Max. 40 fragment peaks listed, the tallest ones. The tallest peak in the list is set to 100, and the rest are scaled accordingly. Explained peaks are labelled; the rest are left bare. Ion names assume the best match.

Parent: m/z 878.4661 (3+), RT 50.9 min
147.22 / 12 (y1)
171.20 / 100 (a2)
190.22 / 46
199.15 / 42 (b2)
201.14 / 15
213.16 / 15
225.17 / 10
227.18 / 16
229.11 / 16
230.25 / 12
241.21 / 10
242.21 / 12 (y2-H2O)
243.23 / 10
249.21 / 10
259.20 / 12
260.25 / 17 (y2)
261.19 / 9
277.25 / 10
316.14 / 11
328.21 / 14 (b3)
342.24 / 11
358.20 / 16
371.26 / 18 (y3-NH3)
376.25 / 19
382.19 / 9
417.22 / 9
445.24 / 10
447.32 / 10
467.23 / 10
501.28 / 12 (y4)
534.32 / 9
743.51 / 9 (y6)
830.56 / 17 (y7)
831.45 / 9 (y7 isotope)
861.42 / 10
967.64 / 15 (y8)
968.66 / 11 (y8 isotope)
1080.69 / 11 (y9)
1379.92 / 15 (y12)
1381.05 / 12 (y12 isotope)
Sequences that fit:
#1 VVEEGFIEDHVEAVLHSIELQLK (99%)
Formula: C119H189N29O38 | Precursor error: +0.6 ppm | Explained intensity: 51% | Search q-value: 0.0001 | Source protein: Presequence protease, mitochondrial (413657, A0A7M7H675) | Species: Apis mellifera | Neutral mass: 2632.376 Da

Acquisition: Biological source: Apis mellifera. Conditions of this sample: material: hemocytes; extract: cell-surface tryptic shaving peptides. The sample was digested using trypsin. The instrument in this experiment was Orbitrap Exploris 240; ions were fragmented by HCD. The fragment scans are low resolution (about ±0.5 m/z).